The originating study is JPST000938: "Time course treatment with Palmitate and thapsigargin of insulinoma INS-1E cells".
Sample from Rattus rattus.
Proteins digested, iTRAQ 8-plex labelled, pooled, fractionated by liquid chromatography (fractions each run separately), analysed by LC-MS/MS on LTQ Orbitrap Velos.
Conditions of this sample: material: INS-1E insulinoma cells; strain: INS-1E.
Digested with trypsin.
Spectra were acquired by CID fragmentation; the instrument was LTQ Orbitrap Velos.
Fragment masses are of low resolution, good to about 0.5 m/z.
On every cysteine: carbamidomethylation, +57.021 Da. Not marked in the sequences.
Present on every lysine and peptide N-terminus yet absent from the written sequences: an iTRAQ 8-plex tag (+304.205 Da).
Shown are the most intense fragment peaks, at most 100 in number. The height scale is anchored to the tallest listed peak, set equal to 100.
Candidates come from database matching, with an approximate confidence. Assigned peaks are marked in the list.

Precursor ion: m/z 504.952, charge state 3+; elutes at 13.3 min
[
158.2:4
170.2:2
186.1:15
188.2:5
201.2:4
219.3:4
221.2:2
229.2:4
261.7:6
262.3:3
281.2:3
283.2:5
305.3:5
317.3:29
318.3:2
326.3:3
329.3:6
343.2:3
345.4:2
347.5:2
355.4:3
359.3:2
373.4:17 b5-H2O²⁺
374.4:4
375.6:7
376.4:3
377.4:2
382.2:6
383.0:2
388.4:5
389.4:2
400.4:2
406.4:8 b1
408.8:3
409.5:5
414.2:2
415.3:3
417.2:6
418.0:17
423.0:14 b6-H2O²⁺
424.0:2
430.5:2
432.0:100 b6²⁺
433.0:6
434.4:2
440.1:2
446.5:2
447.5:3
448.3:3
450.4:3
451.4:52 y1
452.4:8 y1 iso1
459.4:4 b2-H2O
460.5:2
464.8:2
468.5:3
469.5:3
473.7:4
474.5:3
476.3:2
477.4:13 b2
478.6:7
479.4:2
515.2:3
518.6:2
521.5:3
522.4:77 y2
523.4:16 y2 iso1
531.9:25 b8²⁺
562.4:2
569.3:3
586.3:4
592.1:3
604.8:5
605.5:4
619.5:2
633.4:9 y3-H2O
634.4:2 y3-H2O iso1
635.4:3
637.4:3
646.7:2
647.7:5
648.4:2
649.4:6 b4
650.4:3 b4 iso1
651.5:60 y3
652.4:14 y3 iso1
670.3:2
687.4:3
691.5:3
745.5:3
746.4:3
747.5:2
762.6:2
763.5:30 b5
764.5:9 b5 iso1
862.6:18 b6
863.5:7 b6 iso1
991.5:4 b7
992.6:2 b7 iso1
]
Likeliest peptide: TAN[Deamidated]GNVEAK - 0.95
Mods: deamidation on N3
Share of listed intensity explained: 62%
Bond coverage: 7 of 8